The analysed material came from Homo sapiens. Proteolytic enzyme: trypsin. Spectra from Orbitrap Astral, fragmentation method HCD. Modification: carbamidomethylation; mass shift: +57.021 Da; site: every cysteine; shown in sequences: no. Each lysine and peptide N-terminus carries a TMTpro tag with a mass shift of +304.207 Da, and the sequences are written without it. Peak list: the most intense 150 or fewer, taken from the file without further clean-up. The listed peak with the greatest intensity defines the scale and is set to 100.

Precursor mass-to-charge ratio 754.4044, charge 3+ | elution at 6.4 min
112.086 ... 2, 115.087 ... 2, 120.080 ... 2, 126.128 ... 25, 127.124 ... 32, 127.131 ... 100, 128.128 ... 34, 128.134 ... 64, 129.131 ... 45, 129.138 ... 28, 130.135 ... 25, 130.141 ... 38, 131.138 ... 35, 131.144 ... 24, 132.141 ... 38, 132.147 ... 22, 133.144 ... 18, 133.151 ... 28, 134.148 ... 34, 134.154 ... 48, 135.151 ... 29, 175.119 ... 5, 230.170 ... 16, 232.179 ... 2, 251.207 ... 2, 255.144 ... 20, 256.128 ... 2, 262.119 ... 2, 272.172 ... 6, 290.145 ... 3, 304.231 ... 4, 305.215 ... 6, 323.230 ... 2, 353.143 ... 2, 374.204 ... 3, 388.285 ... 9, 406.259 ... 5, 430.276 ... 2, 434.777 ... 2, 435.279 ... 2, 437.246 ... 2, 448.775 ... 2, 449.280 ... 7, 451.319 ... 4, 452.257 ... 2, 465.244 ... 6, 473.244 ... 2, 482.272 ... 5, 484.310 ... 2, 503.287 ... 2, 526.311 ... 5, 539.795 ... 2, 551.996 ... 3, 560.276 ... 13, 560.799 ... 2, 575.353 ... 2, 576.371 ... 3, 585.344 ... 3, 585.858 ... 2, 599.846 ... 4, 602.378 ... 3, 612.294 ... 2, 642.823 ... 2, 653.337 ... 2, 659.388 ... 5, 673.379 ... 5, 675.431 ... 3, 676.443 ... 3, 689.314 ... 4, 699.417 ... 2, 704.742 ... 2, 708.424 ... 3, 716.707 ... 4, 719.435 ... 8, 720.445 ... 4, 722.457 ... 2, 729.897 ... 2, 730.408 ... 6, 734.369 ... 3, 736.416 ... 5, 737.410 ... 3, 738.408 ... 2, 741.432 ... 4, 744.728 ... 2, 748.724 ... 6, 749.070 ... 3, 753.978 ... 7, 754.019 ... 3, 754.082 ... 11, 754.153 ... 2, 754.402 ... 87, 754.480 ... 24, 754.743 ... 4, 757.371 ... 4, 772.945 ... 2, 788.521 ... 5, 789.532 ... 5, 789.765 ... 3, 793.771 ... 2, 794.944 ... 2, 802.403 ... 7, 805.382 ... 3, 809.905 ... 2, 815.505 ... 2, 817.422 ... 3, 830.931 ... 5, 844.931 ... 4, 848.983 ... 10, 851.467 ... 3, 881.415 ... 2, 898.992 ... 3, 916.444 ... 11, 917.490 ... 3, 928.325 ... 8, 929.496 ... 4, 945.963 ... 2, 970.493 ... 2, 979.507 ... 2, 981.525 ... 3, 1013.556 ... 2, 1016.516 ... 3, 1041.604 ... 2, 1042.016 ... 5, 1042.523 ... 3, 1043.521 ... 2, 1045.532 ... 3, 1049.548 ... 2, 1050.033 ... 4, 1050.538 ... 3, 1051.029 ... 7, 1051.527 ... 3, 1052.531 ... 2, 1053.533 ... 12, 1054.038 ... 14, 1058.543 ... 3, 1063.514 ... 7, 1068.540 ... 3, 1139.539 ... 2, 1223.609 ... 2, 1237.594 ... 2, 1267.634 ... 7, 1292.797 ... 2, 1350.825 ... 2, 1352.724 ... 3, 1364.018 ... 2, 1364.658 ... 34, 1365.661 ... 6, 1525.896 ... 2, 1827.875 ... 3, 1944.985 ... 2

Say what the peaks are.
  112.086 R-NH3 immonium
  120.080 F immonium
  126.128 reporter ion
  127.124 reporter ion
  127.131 reporter ion
  128.128 reporter ion
  128.134 reporter ion
  129.131 reporter ion
  129.138 reporter ion
  130.135 reporter ion
  130.141 reporter ion
  131.138 reporter ion
  131.144 reporter ion
  132.141 reporter ion
  132.147 reporter ion
  133.144 reporter ion
  133.151 reporter ion
  134.148 reporter ion
  134.154 reporter ion
  135.151 reporter ion
  175.119 y(1)
  255.144 y(2)-NH3
  272.172 y(2)
  305.215 cleaved tag
  437.246 a(1)
  449.280 b(2)²⁺
  465.244 b(1)
  473.244 y(4)
  526.311 b(4)²⁺
  560.276 y(5)
  599.846 b(5)²⁺
  673.379 b(6)²⁺
  689.314 y(6)
  730.408 b(7)²⁺
  748.724 prec-NH3³⁺
  754.402 prec³⁺
  754.743 prec³⁺ iso1
  802.403 y(7)
  851.467 b(9)²⁺
  898.992 y(13)²⁺
  916.444 y(8)
  929.496 b(11)-H2O²⁺
  1063.514 y(9)
  1364.658 y(12)
  1365.661 y(12) iso1

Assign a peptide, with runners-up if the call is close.
CKPGFFNLESSNPR [very strong, 99%]
Probable co-eluting peptide: TGIVLPNGK/2 at m/z 753.98, with y(1) 451.319, b(3) 576.371, b(4) 675.431, y(4) 719.435, b(5) 788.521